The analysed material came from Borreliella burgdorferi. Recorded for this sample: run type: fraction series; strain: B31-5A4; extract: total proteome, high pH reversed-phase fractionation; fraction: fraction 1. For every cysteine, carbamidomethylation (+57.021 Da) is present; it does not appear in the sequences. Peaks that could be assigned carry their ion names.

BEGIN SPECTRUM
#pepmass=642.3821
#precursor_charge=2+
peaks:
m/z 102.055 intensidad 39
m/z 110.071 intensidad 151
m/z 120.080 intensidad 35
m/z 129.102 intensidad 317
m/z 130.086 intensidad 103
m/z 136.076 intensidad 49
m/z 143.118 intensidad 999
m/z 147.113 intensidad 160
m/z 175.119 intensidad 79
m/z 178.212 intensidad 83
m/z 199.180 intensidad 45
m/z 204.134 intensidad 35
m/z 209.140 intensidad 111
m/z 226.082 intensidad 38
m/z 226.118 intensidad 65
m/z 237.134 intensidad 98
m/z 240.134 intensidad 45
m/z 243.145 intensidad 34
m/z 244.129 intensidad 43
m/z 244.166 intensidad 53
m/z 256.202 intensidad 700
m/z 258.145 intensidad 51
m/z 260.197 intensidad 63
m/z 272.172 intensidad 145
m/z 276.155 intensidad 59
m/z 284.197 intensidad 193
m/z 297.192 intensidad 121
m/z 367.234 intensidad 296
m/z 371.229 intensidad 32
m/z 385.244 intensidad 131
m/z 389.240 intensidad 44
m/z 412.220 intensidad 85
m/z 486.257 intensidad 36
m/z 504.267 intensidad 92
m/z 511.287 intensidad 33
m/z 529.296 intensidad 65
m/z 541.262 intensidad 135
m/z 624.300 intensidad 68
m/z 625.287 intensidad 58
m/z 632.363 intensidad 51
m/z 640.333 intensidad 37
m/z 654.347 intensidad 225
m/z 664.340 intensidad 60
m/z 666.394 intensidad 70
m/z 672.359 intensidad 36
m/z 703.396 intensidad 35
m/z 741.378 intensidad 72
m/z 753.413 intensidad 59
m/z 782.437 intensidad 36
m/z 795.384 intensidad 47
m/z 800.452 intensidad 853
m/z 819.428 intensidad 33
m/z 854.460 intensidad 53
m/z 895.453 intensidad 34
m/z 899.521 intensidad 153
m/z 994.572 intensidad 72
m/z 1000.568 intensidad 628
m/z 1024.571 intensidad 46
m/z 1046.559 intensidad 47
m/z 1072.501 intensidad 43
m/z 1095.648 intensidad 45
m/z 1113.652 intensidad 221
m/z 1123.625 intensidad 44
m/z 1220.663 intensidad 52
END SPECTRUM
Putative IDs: no confident match
Precursor neutral mass: 1282.750 Da